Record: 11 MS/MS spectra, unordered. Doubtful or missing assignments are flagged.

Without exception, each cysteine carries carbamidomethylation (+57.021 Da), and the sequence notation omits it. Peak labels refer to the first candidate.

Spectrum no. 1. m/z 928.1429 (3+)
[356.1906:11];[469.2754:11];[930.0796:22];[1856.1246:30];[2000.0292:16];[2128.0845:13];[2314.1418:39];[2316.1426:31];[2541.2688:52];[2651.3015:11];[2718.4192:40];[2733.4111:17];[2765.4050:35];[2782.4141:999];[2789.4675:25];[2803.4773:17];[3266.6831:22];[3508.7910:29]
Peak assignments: 2000.0292 y19; 2128.0845 y20 +Q; 2314.1418 y22 +GE; 2541.2688 y24 +NI; 356.1906 b3 +IQN; 469.2754 b4 +I; 2651.3015 y25-H2O; 2782.4141 precursor
Sequence: IQNIGEQGHM[+15.9949]ALLGHSLGAYISTLDK
Certainty: about even

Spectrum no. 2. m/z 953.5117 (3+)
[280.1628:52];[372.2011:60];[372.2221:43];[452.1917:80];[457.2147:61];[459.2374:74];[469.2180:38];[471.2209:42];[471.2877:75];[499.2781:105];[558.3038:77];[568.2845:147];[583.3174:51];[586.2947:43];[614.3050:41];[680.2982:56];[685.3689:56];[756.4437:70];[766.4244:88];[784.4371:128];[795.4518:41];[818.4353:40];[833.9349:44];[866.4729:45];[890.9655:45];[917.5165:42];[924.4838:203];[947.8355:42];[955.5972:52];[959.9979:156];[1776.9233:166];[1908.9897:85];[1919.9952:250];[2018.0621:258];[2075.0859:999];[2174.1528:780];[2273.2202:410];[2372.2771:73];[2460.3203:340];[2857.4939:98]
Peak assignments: 917.5165 y8; 1776.9233 y16; 924.4838 y17++ +A; 959.9979 y18++ +A; 2018.0621 y19 +V; 2075.0859 y20 +G; 2174.1528 y21 +V; 2273.2202 y22 +V; 2372.2771 y23 +V; 586.2947 b6; 685.3689 b7 +V; 784.4371 b8 +V; 469.2180 b5-H2O; 568.2845 b6-H2O; 766.4244 b8-H2O; 558.3038 a6; 756.4437 a8; 947.8355 precursor-NH3+++
Sequence: GWGVSVVVGVAASGEEISTRPFQLVTGR
Certainty: highly likely
PTMs: none
Monoisotopic mass: 2857.5086 Da
Error: +1.6 ppm
Taxon: Mus musculus
Order not shown by the fragments: G1-S5, S13-R20, P21-R28

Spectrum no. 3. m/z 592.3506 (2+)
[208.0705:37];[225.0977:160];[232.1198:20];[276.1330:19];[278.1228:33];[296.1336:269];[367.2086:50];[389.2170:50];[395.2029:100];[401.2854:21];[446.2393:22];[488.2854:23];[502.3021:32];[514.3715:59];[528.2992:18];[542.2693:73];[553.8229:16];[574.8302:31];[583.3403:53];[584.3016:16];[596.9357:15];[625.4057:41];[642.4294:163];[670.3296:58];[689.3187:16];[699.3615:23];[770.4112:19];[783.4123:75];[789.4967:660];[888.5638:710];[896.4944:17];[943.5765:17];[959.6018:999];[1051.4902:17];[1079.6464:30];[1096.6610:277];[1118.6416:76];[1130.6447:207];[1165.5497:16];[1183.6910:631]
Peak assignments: 401.2854 y3 +ILR; 514.3715 y4 +I; 642.4294 y5 +Q; 789.4967 y6 +F; 888.5638 y7 +V; 959.6018 y8 +A; 1096.6610 y9 +H; 225.0977 b2 +SH; 296.1336 b3 +A; 395.2029 b4 +V; 542.2693 b5 +F; 670.3296 b6 +Q; 783.4123 b7 +I; 896.4944 b8 +I; 625.4057 y5-NH3; 278.1228 b3-H2O; 367.2086 a4; 583.3403 precursor-H2O++; 1183.6910 precursor; 276.1330 FQ internal; 389.2170 FQI internal; 446.2393 AVFQ internal; 488.2854 VFQI internal; 502.3021 FQII internal
Sequence: SHAVFQIILR
Certainty: almost certain
PTMs: none
Monoisotopic mass: 1182.6873 Da
Error: -0.6 ppm
Taxon: Mus musculus
Order not shown by the fragments: L9-R10

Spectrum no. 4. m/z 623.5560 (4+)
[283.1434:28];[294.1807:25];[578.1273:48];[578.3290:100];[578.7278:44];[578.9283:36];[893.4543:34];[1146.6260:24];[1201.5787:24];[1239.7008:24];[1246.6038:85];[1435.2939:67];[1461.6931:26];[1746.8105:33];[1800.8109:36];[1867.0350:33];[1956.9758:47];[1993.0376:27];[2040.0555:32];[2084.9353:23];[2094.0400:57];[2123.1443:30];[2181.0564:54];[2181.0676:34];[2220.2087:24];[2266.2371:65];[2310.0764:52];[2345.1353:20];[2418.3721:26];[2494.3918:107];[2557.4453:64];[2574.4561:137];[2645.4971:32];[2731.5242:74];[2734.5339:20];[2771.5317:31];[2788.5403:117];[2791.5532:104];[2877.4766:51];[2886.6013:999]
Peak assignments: 294.1807 y2 +FK; 893.4543 y7; 1956.9758 y17; 2094.0400 y18 +H; 2181.0676 y19 +S; 1461.6931 b13; 1800.8109 b16 +HSD; 2084.9353 b18 +FH; 283.1434 a2
Sequence: FYSHMVRPGDLTGHSDFHLFK
Certainty: highly likely
PTMs: none
Monoisotopic mass: 2490.1903 Da
Error: +1.8 ppm
Taxon: Mus musculus
Order not shown by the fragments: F1-Y2, M5-G13, S15-D16, F17-H18, F20-K21

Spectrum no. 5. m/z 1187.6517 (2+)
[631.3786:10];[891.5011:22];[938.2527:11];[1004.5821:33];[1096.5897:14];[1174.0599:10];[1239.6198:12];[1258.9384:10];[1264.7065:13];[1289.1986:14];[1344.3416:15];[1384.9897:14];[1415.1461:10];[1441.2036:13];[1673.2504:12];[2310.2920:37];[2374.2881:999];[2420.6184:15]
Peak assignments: 631.3786 b6; 891.5011 b8 +M[+15.9949]L; 1004.5821 b9 +L; 2374.2881 precursor
Sequence: ALYGLLM[+15.9949]LLPQSSAFQLLSHR
Certainty: about even

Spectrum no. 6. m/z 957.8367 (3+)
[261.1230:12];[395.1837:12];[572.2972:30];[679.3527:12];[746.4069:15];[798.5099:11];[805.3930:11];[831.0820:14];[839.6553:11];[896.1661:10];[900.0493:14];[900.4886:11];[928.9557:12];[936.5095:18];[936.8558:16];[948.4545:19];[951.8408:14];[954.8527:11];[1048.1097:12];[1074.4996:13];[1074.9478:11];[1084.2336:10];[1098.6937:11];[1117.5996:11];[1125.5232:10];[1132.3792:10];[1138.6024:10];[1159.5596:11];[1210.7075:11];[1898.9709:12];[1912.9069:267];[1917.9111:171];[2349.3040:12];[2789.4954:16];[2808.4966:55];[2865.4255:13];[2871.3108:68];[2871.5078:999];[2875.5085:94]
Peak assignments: 572.2972 y9++; 1117.5996 y20++; 261.1230 b2 +M[+15.9949]L; 936.5095 precursor-CH4SO+++; 951.8408 precursor-H2O+++; 2871.5078 precursor
Sequence: M[+15.9949]LTYLPGRPIAEVAISHQQLYEIGR
Certainty: about even

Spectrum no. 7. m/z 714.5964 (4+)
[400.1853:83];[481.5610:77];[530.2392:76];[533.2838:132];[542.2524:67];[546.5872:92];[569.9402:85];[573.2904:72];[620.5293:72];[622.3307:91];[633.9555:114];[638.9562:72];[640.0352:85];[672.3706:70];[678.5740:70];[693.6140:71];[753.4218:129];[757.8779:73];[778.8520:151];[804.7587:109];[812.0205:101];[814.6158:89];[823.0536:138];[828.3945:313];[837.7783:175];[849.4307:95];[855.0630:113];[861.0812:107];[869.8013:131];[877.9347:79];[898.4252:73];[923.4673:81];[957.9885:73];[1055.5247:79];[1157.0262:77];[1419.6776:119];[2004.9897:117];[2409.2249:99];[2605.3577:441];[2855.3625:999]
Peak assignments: 481.5610 y12+++; 778.8520 y13++ +N; 877.9347 y15++ +VV; 638.9562 y16+++ +C; 823.0536 y21+++; 828.3945 b7; 1157.0262 y20-NH3++; 923.4673 b8-H2O; 542.2524 b9-H2O++; 2855.3625 precursor
Sequence: FQLHNTSICVVNSHLAAHTEEYER
Certainty: highly likely
PTMs: only the fixed ones
Monoisotopic mass: 2854.3457 Da
Error: +3.8 ppm
Taxon: Mus musculus
Order not shown by the fragments: F1-L3, H4-S7, S13-R24

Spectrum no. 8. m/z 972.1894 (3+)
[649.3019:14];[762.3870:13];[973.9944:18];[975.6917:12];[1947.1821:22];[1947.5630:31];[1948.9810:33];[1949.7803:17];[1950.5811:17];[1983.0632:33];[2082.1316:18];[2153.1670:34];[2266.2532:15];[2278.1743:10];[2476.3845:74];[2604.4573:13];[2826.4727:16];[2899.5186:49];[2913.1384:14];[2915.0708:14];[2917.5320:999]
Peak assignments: 1983.0632 y19; 2082.1316 y20 +V; 2153.1670 y21 +A; 2266.2532 y22 +L; 2476.3845 y24 +PL; 2604.4573 y25 +Q; 649.3019 b5; 762.3870 b6 +L
Sequence: M[+15.9949]YQPLLAVGTSNGSVLVYHLTSGLLHK
Certainty: about even

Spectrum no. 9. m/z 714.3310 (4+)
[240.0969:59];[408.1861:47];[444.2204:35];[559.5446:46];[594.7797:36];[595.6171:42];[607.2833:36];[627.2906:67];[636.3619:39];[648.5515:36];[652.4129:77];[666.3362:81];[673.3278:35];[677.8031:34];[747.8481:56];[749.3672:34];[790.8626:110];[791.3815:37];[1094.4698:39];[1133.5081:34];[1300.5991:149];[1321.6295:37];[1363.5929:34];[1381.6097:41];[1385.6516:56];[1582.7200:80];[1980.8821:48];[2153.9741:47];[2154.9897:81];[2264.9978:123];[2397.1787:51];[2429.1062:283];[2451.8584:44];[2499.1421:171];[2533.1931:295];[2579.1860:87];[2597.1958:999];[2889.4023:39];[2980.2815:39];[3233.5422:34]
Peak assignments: 666.3362 y5; 1094.4698 y9; 790.8626 y14++; 2153.9741 y19; 2429.1062 y21 +FQ; 2597.1958 y23 +PA; 749.3672 y6-CH4SO; 1363.5929 y12-NH3; 2264.9978 y20-NH3; 2533.1931 y23-CH4SO; 2579.1860 y23-H2O; 240.0969 b2-H2O; 408.1861 b4-H2O; 444.2204 QPAF internal; 607.2833 PAFQY internal; 2154.9897 y19 13C
Sequence: EQPAFQYSSHVSLQASSGHM[+15.9949]WGTFR
Certainty: highly likely
PTMs: oxidation on M20
Monoisotopic mass: 2853.2929 Da
Error: +0.7 ppm
Taxon: Mus musculus
Order not shown by the fragments: E1-Q2, P3-A4, F5-Q6, Y7-V11, S12-S16, S17-M20, W21-R25

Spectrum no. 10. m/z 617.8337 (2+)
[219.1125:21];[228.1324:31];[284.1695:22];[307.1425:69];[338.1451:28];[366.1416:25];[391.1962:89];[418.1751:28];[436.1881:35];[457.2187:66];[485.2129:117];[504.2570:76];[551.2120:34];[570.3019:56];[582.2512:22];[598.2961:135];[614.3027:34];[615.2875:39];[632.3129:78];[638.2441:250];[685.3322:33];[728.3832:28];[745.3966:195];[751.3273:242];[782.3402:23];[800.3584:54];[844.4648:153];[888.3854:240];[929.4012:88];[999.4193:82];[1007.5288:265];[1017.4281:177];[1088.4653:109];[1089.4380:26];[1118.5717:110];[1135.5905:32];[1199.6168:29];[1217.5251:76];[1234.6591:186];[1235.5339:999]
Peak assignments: 284.1695 y2 +HK; 504.2570 y4 +GY; 632.3129 y5 +Q; 745.3966 y6 +I; 844.4648 y7 +V; 1007.5288 y8 +Y; 1135.5905 y9 +Q; 228.1324 b2 +VQ; 391.1962 b3 +Y; 615.2875 y5-NH3; 1234.6591 precursor
Sequence: VQYVIQGYHK
Certainty: almost certain
PTMs: none
Monoisotopic mass: 1233.6506 Da
Error: +1.8 ppm
Taxon: Mus musculus
Order not shown by the fragments: G7-Y8, H9-K10

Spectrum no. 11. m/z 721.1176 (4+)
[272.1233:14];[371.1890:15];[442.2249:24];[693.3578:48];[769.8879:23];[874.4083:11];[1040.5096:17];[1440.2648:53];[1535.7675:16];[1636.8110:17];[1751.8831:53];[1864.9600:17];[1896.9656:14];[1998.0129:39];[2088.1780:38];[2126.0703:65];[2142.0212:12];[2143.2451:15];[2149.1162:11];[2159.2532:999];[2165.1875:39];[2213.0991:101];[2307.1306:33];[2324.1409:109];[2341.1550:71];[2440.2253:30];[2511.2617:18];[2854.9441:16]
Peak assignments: 693.3578 y5; 1535.7675 y12; 1636.8110 y13 +T; 1896.9656 y15 +FI; 1998.0129 y16 +T; 2126.0703 y18 +GA; 2213.0991 y19 +S; 2341.1550 y20 +Q; 2440.2253 y21 +V; 2511.2617 y22 +A; 272.1233 b3 +AAE; 371.1890 b4 +V; 442.2249 b5 +A; 2324.1409 y20-NH3
Sequence: AAEVAVQSGATFITHLFNAM[+15.9949]LPFHHR
Certainty: highly likely
PTMs: oxidation on M20
Monoisotopic mass: 2880.4494 Da
Error: -2.8 ppm
Taxon: Mus musculus
Order not shown by the fragments: A1-E3, G9-A10, F12-I13, H15-L21, P22-R26

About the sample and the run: The material is from Mus musculus. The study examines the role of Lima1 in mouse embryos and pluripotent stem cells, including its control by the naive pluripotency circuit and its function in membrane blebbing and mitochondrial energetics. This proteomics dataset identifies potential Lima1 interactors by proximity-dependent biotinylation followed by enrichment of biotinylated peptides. Digestion of the proteins employed trypsin. MS/MS acquired on timsTOF Pro. The peak lists were processed by MaxQuant, which moves fragments of known charge to their 1+ m/z.